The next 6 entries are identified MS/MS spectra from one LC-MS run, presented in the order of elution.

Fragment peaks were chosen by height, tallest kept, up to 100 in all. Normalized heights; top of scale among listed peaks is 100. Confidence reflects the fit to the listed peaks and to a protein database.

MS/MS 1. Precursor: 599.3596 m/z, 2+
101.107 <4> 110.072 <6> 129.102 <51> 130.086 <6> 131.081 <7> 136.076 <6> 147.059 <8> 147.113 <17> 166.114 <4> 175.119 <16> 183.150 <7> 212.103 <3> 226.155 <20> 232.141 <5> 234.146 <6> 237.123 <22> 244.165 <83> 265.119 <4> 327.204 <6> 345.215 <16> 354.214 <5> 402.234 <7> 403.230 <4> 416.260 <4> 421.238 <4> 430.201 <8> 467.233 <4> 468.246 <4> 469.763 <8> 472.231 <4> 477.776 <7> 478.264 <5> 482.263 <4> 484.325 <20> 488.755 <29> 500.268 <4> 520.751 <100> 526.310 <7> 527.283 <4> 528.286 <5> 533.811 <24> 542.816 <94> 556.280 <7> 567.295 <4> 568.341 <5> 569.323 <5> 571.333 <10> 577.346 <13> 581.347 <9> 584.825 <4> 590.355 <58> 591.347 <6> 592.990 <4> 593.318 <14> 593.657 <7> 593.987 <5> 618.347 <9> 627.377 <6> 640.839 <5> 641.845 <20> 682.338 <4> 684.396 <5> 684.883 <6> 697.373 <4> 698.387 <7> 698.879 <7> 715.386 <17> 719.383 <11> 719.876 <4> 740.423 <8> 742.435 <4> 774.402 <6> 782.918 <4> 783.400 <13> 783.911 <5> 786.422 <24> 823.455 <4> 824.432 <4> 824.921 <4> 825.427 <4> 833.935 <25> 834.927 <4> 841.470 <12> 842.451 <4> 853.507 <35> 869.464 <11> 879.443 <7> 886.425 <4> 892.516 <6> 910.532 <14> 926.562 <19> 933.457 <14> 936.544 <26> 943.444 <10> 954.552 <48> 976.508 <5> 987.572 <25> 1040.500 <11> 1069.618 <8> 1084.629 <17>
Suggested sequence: LPGFRPGKTPK
Certainty: 0.99
Source protein: Trigger factor (tig, B2UQZ3)
Position in protein: 41-51
Measured neutral mass: 1196.705 Da
Fragment assignments: y1+ 147.113, y2+ 244.165, y3+ 345.215, y6+ 627.377, y9+ 987.572, y10+ 1084.629, y10++ 542.816, b5+ 571.333, b8+ 853.507, b9+ 954.552, b9++ 477.776, b10++ 526.310, y1-H2O+ 129.102, y1-NH3+ 130.086, y2-H2O+ 226.155, y3-H2O+ 327.204, y10-H2O++ 533.811, b9-H2O+ 936.544, a2+ 183.150, a9+ 926.562, precursor-H2O++ 590.355, imm(K) 101.107
Likely also present: TYM[Oxidation]AGNQALGR (2+), giving y1+ 175.119, y2+ 232.141, b2+ 265.119, y4+ 416.260, y7+ 715.386, y8+ 786.422, y9+ 933.457

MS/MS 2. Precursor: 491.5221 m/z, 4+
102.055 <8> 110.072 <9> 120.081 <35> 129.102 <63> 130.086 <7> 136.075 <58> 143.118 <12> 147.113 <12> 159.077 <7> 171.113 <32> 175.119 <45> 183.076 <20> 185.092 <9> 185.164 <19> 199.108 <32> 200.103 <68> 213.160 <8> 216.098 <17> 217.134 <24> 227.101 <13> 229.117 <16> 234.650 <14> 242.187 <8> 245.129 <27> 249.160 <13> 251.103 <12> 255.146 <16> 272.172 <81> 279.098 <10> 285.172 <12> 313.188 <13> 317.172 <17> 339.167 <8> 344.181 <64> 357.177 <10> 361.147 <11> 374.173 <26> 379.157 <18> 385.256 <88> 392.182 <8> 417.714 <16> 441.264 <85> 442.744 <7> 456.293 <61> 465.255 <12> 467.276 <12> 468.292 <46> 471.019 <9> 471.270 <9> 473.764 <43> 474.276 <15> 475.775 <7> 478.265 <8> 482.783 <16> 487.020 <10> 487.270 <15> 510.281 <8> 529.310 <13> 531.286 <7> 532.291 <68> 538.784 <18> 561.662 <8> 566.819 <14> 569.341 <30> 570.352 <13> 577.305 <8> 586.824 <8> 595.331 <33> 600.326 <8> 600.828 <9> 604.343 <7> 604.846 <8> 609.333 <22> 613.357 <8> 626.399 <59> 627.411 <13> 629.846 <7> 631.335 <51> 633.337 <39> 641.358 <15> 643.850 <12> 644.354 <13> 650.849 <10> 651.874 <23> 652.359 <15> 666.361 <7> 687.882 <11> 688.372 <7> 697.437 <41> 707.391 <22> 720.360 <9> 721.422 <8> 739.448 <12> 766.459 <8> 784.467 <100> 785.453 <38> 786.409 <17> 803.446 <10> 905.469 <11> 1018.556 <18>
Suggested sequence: AQLKAEKDYIGLTM[Oxidation]LPR
Certainty: 0.99
Source protein: Small ribosomal subunit protein uS14 (rpsN, B2UP25)
Position in protein: 25-41
Measured neutral mass: 1962.059 Da
Fragment assignments: y1+ 175.119, y2+ 272.172, y3+ 385.256, y4+ 532.291, y5+ 633.337, y5++ 317.172, y7+ 803.446, y16++++ 473.764, b2+ 200.103, b3+ 313.188, b6+ 641.358, b8++ 442.744, b11++ 609.333, y2-NH3+ 255.146, y4-CH4SO+ 468.292, y5-CH4SO+ 569.341, y5-CH4SO++ 285.172, y7-CH4SO+ 739.448, y7-NH3+ 786.409, y9-H2O++ 531.286, b2-NH3+ 183.076, b11-H2O++ 600.326, b13-H2O++ 707.391, precursor-H2O++++ 487.020, precursor-NH3++++ 487.270, int. DYI 392.182, imm(E) 102.055, imm(Y) 136.075, b11-H2O++ iso1 600.828

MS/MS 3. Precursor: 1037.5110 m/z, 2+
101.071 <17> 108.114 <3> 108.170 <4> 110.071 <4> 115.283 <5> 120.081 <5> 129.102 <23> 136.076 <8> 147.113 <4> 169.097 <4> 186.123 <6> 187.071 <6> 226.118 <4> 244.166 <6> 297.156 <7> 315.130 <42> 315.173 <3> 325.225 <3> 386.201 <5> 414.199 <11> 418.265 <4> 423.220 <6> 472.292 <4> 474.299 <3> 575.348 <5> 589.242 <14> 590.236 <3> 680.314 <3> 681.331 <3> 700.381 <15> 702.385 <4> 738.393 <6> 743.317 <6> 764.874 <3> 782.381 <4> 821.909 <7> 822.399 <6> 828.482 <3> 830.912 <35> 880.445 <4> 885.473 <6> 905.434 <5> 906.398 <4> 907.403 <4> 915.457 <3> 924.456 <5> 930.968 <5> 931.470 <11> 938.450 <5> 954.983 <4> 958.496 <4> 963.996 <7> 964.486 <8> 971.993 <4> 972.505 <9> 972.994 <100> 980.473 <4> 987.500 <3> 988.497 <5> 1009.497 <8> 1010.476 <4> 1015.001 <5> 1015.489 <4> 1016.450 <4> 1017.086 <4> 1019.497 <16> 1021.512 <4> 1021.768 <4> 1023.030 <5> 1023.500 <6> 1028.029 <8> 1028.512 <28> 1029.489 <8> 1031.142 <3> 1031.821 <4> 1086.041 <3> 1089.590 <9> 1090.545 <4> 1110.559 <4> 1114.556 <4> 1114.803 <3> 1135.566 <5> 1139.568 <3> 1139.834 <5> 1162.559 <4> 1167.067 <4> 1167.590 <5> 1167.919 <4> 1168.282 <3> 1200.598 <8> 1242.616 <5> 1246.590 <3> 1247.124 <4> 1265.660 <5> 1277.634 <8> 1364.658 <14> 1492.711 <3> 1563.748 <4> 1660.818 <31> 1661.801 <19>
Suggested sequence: ADQVPAQSGMGFFYTGAAKK
Certainty: 0.99
Source protein: glycine--tRNA ligase (Amuc_1774, B2UMN6)
Position in protein: 106-125
Measured neutral mass: 2073.007 Da
Fragment assignments: y1+ 147.113, y5+ 474.299, y6+ 575.348, y8+ 885.473, y10+ 1089.590, y12+ 1277.634, y13+ 1364.658, y14+ 1492.711, y15+ 1563.748, y15++ 782.381, y16+ 1660.818, y16++ 830.912, y17++ 880.445, b2+ 187.071, b3+ 315.130, b4+ 414.199, y1-H2O+ 129.102, y16-H2O++ 821.909, y16-NH3++ 822.399, a4+ 386.201, precursor-H2O++ 1028.512, int. PAQ 297.156, imm(Q) 101.071, imm(F) 120.081, imm(Y) 136.076

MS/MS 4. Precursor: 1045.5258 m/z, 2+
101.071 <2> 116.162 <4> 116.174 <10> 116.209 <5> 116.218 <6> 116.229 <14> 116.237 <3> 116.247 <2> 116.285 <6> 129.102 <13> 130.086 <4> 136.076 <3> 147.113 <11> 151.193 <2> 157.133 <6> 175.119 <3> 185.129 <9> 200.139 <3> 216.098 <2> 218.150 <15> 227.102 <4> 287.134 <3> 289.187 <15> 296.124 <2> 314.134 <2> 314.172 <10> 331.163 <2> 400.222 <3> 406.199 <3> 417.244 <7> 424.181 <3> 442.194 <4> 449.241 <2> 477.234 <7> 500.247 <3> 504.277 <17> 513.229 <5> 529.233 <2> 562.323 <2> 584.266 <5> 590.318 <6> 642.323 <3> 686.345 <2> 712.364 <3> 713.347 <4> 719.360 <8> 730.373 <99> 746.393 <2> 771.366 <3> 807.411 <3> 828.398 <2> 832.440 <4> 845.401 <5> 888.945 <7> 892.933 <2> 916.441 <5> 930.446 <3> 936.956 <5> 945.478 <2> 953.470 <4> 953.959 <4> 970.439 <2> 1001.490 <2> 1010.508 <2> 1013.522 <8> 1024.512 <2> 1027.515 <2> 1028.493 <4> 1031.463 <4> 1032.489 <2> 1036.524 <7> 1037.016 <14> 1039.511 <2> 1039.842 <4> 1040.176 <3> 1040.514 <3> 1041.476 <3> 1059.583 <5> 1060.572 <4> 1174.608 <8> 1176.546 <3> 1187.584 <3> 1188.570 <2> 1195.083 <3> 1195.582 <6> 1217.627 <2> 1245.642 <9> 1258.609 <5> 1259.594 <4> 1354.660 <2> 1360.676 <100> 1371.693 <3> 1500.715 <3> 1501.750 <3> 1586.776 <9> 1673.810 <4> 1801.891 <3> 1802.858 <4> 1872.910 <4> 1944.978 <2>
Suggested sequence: ALEYLEIARDADPESQAAK
Certainty: 0.99
Source protein: Thioredoxin domain (Amuc_1841, B2UN47)
Position in protein: 279-297
Measured neutral mass: 2089.037 Da
Fragment assignments: y1+ 147.113, y2+ 218.150, y3+ 289.187, y4+ 417.244, y5+ 504.277, y7+ 730.373, y8+ 845.401, y9+ 916.441, y10+ 1031.463, y11+ 1187.584, y12+ 1258.609, y13+ 1371.693, y13++ 686.345, y14+ 1500.715, y15++ 807.411, y16++ 888.945, y17++ 953.470, b2+ 185.129, b3+ 314.172, b4+ 477.234, b5+ 590.318, b6+ 719.360, b7+ 832.440, b9+ 1059.583, b10+ 1174.608, b11+ 1245.642, b12+ 1360.676, b14+ 1586.776, b15+ 1673.810, b17+ 1872.910, b17++ 936.956, y1-H2O+ 129.102, y1-NH3+ 130.086, y2-H2O+ 200.139, y4-NH3+ 400.222, y7-H2O+ 712.364, y7-NH3+ 713.347, y13-NH3+ 1354.660, y18-NH3++ 1001.490, b15-H2O++ 828.398, b16-NH3++ 892.933, a2+ 157.133, a4+ 449.241, a5+ 562.323, precursor-H2O++ 1036.524, precursor-NH3++ 1037.016, int. SQ 216.098, int. PE 227.102, int. SQA 287.134, int. PES-H2O 296.124, int. PES 314.134, int. LEY 406.199, int. PESQ 442.194, int. PESQA 513.229, int. PESQAA 584.266, imm(Q) 101.071, imm(Y) 136.076

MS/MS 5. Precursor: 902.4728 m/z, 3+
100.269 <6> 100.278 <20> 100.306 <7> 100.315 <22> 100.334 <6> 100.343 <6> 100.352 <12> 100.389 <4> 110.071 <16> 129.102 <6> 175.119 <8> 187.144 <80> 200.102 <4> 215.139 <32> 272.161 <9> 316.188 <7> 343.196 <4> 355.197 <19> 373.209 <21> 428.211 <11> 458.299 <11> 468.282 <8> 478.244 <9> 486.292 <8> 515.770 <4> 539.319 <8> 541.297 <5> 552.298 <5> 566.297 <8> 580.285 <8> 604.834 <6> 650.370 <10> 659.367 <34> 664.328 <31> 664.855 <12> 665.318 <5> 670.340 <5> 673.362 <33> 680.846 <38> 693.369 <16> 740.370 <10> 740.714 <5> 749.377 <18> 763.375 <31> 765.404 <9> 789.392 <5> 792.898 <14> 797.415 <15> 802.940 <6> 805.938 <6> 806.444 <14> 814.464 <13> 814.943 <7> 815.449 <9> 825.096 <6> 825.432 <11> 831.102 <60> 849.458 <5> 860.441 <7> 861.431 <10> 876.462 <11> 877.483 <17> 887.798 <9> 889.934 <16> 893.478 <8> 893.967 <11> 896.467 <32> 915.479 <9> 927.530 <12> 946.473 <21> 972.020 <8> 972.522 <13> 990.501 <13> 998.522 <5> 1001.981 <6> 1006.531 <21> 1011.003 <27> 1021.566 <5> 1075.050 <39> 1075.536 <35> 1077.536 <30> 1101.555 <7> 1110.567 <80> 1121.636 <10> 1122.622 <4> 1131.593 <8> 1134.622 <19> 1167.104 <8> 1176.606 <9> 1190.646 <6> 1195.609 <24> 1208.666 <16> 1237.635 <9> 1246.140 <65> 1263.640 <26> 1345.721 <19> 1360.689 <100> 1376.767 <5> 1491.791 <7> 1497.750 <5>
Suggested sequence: TITGIAKEIGHSHPSVSNIVGEMTAR
Certainty: 0.99
Source protein: Transcriptional regulator, MarR family with acetyltransferase activity (Amuc_0834, B2UQD2)
Position in protein: 56-81
Measured neutral mass: 2704.397 Da
Fragment assignments: y1+ 175.119, y4+ 478.244, y7+ 763.375, y8+ 876.462, y9+ 990.501, y10+ 1077.536, y11+ 1176.606, y12+ 1263.640, y13+ 1360.689, y13++ 680.846, y14+ 1497.750, y14++ 749.377, y15++ 792.898, y16++ 861.431, y17++ 889.934, y18++ 946.473, y19++ 1011.003, y20++ 1075.050, y21++ 1110.567, y22++ 1167.104, y23++ 1195.609, y23+++ 797.415, y24++ 1246.140, y24+++ 831.102, b2+ 215.139, b3+ 316.188, b4+ 373.209, b5+ 486.292, b8+ 814.464, b11+ 1121.636, b12+ 1208.666, b12++ 604.834, b13+ 1345.721, b13++ 673.362, b15++ 765.404, b16++ 814.943, b18++ 915.479, b19++ 972.020, b20++ 1021.566, y11-NH3++ 580.285, y14-H2O++ 740.370, y19-H2O++ 1001.981, y21-H2O++ 1101.555, y24-NH3++ 1237.635, b4-H2O+ 355.197, b5-H2O+ 468.282, b6-H2O+ 539.319, b12-H2O+ 1190.646, b13-NH3++ 664.855, b16-H2O++ 805.938, b17-H2O++ 849.458, a2+ 187.144, a5+ 458.299, precursor-H2O+++ 896.467, int. ITG 272.161, int. TGIA 343.196, imm(H) 110.071, b16++ iso1 815.449, b19++ iso1 972.522
Likely also present: AGALDLEKEAILQNYR (2+), giving b3+ 200.102, b5+ 428.211, b6+ 541.297, b7+ 670.340, y5+ 693.369, b10+ 998.522, y8+ 1006.531, y9+ 1134.622

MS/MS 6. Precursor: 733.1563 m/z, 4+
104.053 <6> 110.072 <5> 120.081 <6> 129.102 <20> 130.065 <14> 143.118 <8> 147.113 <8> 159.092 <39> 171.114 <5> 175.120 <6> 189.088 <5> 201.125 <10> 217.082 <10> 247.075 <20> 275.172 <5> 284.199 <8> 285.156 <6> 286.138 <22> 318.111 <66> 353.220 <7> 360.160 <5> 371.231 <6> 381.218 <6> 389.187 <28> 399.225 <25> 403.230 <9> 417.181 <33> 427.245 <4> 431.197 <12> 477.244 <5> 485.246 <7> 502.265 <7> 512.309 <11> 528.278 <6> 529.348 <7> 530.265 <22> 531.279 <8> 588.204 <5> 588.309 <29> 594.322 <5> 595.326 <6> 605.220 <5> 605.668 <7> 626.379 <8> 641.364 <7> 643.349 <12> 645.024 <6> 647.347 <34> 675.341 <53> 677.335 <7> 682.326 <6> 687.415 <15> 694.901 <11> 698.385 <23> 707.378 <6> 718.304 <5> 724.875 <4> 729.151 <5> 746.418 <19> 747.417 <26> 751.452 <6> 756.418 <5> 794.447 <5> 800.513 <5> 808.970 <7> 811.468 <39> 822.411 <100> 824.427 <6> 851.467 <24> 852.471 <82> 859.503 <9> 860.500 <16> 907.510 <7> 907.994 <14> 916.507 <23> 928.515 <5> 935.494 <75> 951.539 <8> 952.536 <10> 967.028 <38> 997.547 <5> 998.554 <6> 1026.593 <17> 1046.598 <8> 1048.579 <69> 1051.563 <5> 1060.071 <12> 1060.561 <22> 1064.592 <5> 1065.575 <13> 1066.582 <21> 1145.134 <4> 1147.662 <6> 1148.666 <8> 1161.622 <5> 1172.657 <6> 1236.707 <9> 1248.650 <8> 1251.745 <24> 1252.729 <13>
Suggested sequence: KNGVEIGLWTQSDLHPKPEISALLQR
Certainty: 0.99
Source protein: Glycoside hydrolase family 31 (Amuc_1008, B2UQU9)
Position in protein: 381-406
Measured neutral mass: 2928.596 Da
Fragment assignments: y1+ 175.120, y4+ 529.348, y6+ 687.415, y9+ 1026.593, y11+ 1251.745, y11++ 626.379, y12++ 694.901, y13++ 751.452, y14++ 808.970, y15++ 852.471, y16++ 916.507, y17++ 967.028, y17+++ 645.024, y18++ 1060.071, y20++ 1145.134, b5+ 528.278, b6+ 641.364, b7+ 698.385, b8+ 811.468, b9+ 997.547, y16-H2O++ 907.510, y16-NH3++ 907.994, y18-NH3++ 1051.563, b8-NH3+ 794.447, int. IGL 284.199, int. GVE 286.138, int. GVEI 399.225, imm(H) 110.072, imm(W) 159.092, b9+ iso1 998.554
Likely also present: MDAVLLFSGQGAQK (2+), giving y1+ 147.113, b2+ 247.075, y2+ 275.172, b3+ 318.111, y4+ 403.230, b4+ 417.181, b5+ 530.265, y6+ 588.309, b6+ 643.349, y7+ 675.341, y8+ 822.411, y9+ 935.494, y10+ 1048.579

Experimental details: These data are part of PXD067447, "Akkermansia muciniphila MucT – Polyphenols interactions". The biological material was derived from Akkermansia muciniphila ATCC BAA-835. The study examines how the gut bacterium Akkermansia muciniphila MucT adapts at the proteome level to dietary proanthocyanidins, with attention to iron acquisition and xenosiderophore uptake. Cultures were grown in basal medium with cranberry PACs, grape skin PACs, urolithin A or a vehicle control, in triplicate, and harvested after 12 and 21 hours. The sample: strain: MucT (ATCC BAA-835); material: cells; medium: basal medium; treatment: vehicle control; time: 21 h. The proteins had been digested by trypsin. Spectra from Orbitrap Exploris 480, fragmentation method HCD.